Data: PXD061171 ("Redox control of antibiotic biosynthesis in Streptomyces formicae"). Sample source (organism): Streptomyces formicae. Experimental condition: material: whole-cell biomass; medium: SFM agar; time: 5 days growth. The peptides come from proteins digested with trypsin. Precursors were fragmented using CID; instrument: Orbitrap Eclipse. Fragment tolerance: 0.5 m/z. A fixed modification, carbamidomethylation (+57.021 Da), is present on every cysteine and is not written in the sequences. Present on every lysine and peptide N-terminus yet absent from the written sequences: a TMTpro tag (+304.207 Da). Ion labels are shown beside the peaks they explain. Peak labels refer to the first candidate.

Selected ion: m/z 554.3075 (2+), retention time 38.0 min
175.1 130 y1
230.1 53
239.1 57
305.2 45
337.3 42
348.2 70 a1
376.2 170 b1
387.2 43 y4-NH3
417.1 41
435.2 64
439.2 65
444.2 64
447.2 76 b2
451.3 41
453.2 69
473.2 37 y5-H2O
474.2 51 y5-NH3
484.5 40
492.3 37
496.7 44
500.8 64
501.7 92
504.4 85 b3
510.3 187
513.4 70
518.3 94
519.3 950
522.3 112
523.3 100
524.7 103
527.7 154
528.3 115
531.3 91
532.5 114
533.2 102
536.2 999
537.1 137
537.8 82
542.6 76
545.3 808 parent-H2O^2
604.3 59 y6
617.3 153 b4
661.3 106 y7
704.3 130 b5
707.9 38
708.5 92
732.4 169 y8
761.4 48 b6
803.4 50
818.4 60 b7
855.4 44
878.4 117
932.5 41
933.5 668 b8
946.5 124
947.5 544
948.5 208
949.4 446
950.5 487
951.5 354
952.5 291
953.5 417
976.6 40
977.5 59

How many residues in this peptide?
It contains 9 residues.

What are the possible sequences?
AAGLSGGDR
Confidence: 99%

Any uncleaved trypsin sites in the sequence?
There are none.